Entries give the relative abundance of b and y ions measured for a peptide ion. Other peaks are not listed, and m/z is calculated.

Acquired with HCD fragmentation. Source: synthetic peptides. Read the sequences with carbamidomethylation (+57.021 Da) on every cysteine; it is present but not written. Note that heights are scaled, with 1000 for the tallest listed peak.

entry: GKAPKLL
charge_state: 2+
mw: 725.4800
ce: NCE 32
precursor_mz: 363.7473
mzs: [595.393, 541.371, 482.309, 470.334, 373.281, 354.214, 298.200, 257.161, 245.186, 186.124, 132.102]
intensities: [260, 100, 1000, 960, 140, 440, 320, 240, 450, 120, 730]
label: ["b6", "y5", "b5", "y4", "y3", "b4", "b6++", "b3", "y2", "b2", "y1"]

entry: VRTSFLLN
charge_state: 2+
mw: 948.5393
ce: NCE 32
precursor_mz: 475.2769
mzs: [817.493, 704.409, 591.325, 444.257, 256.177, 246.145, 133.061]
intensities: [430, 1000, 520, 40, 20, 160, 790]
label: ["b7", "b6", "b5", "b4", "b2", "y2", "y1"]

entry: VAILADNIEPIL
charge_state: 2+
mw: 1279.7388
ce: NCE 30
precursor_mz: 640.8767
mzs: [939.515, 810.472, 697.388, 583.345, 471.281, 468.318, 397.281, 342.239, 284.197, 245.186, 171.113, 132.102]
intensities: [440, 350, 330, 80, 90, 80, 130, 1000, 350, 190, 220, 690]
label: ["b9", "b8", "b7", "b6", "y4", "b5", "b4", "y3", "b3", "y2", "b2", "y1"]

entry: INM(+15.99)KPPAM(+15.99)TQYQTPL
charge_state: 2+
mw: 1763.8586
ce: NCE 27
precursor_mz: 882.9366
mzs: [1537.739, 1536.719, 1435.671, 1390.703, 1307.612, 1262.609, 1144.549, 915.443, 817.389, 769.373, 768.863, 768.407, 718.339, 654.310, 600.317, 572.778, 508.749, 503.265, 458.261, 375.170, 330.202, 229.155, 228.134]
intensities: [80, 150, 60, 20, 60, 110, 80, 40, 10, 60, 120, 40, 60, 60, 10, 40, 10, 60, 10, 140, 220, 1000, 70]
label: ["y13", "b13", "b12", "y12", "b11", "y11", "b10", "b8", "b14++", "y13++", "b13++", "b7", "b12++", "b11++", "b5", "b10++", "b9++", "b4", "y4", "b3", "y3", "y2", "b2"]

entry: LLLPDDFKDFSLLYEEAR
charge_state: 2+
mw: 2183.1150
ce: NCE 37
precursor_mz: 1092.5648
mzs: [1844.870, 1747.817, 1632.790, 1517.763, 1370.695, 1242.600, 1127.573, 980.505, 922.939, 893.473, 816.899, 780.389, 685.851, 667.305, 504.241, 375.199, 246.156, 227.175, 175.119]
intensities: [230, 40, 110, 200, 330, 760, 720, 480, 140, 200, 30, 270, 30, 290, 110, 210, 400, 1000, 240]
label: ["y15", "y14", "y13", "y12", "y11", "y10", "y9", "y8", "y15++", "y7", "y13++", "y6", "y11++", "y5", "y4", "y3", "y2", "b2", "y1"]